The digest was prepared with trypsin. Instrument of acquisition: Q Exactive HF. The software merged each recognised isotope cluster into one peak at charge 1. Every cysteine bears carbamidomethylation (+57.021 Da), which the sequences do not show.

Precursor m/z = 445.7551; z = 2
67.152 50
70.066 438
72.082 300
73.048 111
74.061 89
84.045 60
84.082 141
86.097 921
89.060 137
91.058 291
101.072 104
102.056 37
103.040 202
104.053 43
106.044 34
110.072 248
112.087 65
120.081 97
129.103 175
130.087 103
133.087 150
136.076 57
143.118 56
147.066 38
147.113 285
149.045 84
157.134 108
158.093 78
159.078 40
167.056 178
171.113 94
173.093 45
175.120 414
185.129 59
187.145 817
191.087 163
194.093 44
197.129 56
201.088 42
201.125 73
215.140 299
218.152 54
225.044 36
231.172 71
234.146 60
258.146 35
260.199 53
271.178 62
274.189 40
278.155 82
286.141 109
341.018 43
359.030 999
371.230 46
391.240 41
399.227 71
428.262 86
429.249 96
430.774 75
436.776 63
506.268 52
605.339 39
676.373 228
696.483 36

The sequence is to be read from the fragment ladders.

Precursor at m/z 445.7551 and 2+, hence neutral mass 889.496 Da.

Beginning at water plus a proton (19.018), read the y ions from the C-terminus:
y1 147.113: +128.095 = K
y2 278.155: +131.042 = M
y3 391.240: +113.085 = L/I
y4 506.268: +115.028 = D
y5 605.339: +99.071 = V
y6 676.373: +71.034 = A
Taking the last y ion from MH+ leaves 214.13 = a gap that could be L/I + T

Reading, N- to C-terminus: [214.13 Da]AVDLMK (unresolved stretches are given as masses). Leu and Ile weigh the same, so both are written L.

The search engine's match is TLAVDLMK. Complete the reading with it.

TL accounts for the 214.13 gap (calc. 214.132).
The whole peptide comes to 889.494 Da, against 889.496 measured.

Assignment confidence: near certain
Ions assigned:
imm V 72.082
a1+ 74.061
imm K-NH3 84.082
imm L/I 86.097
imm M 104.053
y1-H2O+ 129.103
y1-NH3+ 130.087
y1+ 147.113
a2+ 187.145
b2-H2O+ 197.129
b2+ 215.140
y2+ 278.155
int(AVD) 286.141
y3+ 391.240
int(LAVD) 399.227
y4+ 506.268
y5+ 605.339
y6+ 676.373